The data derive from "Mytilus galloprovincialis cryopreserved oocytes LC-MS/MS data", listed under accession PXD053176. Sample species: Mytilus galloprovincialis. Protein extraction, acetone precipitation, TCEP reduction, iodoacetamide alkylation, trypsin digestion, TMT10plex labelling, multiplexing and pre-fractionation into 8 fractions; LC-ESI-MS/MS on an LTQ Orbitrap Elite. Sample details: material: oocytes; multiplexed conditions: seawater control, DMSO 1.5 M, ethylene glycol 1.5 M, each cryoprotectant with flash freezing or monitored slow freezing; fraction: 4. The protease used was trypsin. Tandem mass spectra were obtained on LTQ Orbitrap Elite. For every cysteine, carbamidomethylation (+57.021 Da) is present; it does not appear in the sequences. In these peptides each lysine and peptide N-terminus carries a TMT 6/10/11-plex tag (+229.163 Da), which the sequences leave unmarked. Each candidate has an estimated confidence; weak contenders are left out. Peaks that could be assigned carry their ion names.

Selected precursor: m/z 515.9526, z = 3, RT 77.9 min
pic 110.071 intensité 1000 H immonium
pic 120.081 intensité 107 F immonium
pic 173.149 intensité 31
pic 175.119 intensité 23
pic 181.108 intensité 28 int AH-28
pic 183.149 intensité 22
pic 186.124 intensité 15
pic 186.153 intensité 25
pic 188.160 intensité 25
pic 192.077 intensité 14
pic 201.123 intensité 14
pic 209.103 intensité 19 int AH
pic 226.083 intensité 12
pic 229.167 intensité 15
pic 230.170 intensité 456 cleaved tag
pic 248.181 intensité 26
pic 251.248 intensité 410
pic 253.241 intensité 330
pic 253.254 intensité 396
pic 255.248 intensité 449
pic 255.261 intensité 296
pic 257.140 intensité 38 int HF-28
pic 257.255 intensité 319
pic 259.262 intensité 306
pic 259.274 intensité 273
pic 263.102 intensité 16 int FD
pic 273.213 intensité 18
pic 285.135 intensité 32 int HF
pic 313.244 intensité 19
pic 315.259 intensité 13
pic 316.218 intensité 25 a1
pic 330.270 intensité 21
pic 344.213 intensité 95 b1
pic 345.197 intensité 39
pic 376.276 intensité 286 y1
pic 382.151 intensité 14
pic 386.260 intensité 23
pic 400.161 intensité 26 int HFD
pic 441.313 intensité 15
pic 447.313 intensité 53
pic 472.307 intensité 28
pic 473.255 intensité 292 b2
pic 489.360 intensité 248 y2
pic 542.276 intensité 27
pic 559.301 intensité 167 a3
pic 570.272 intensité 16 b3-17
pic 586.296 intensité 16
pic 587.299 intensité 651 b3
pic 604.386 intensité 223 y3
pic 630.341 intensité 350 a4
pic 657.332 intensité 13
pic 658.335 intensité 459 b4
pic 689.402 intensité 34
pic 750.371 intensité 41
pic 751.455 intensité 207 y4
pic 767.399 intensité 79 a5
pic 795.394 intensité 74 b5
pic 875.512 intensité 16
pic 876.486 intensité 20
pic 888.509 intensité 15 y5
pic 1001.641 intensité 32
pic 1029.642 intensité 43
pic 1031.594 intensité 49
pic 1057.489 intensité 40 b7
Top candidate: NENAHFDIK (99%)
PTMs: only the fixed ones
Share of listed intensity explained: 58%
Precursor neutral mass: 1544.836 Da